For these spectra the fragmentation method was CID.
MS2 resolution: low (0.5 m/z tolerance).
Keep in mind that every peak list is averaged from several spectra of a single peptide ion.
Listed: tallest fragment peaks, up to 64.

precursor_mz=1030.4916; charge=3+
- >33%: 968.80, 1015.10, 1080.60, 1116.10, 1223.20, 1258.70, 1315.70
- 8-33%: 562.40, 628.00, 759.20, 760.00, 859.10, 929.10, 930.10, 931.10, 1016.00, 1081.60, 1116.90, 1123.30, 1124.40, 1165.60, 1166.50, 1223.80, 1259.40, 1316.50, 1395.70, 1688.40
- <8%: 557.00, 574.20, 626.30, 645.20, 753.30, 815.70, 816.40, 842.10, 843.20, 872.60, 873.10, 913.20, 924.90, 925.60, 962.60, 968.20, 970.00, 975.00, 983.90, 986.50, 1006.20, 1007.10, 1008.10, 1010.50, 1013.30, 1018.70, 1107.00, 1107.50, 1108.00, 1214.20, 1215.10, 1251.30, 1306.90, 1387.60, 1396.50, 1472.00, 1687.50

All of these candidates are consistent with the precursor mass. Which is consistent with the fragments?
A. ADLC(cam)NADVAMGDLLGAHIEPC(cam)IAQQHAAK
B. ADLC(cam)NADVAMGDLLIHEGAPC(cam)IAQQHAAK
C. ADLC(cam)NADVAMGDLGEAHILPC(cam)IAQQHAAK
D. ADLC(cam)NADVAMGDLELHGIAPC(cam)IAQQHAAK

Candidate B: ADLC(cam)NADVAMGDLLIHEGAPC(cam)IAQQHAAK.

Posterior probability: 0.99
Assignments:
1116.10 → y21^2
1223.20 → y23^2
1015.10 → y19^2
1315.70 → y25^2
1080.60 → y20^2
968.80 → y27^3
1258.70 → y24^2
1165.60 → y22^2
1123.30 → y10
562.40 → y10^2
929.10 → y17^2
1395.70 → y26^2
1259.40 → b24-H2O^2
760.00 → b7
759.20 → y14^2
628.00 → b6-NH3
1124.40 → y10+i
859.10 → b8
986.50 → y18^2
842.10 → b8-NH3
1472.00 → b28^2
983.90 → b19^2
753.30 → y7
557.00 → b5-NH3
645.20 → b6
913.20 → b9-NH3
1251.30 → y12
626.30 → y12^2
843.20 → b8-NH3+i
574.20 → b5